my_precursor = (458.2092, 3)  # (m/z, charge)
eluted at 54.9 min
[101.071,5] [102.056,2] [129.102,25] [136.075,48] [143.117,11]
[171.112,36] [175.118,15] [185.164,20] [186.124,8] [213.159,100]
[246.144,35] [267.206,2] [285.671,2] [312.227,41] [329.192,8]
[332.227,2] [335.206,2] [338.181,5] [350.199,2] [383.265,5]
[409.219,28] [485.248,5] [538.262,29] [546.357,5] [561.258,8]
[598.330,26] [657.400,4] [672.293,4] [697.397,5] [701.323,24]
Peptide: GKDDAGQYEAYR - 99%
Calculated mass: 1371.6055 Da
Precursor error: +0.2 ppm
Intensity explained: 33%
Bond coverage: 6 of 11
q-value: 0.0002
Taxon: Pseudomonas putida
Observed mass: 1371.606 Da
Peak assignments: 101.07: immonium Q; 102.06: immonium E; 136.08: immonium Y; 175.12: y1; 186.12: b2; 338.18: y2; 409.22: y3; 538.26: y4; 672.29: b7; 701.32: y5
Apparently also in the isolation window: AGRAELVQTIGKK, charge 3, m/z 457.61; its peaks: 332.23: y3; 485.25: b5; 546.36: y5; 598.33: b6; 697.40: b7

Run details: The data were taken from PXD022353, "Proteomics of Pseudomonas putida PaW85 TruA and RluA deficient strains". The biological material was derived from Pseudomonas putida KT2440. The sample: strain: PaW85 (KT2440 isogenic); material: whole cells; genotype: wild type; medium: M9 glucose + casamino acids; time: mid-log phase. Proteolysis: trypsin. Data acquired on LTQ Orbitrap XL.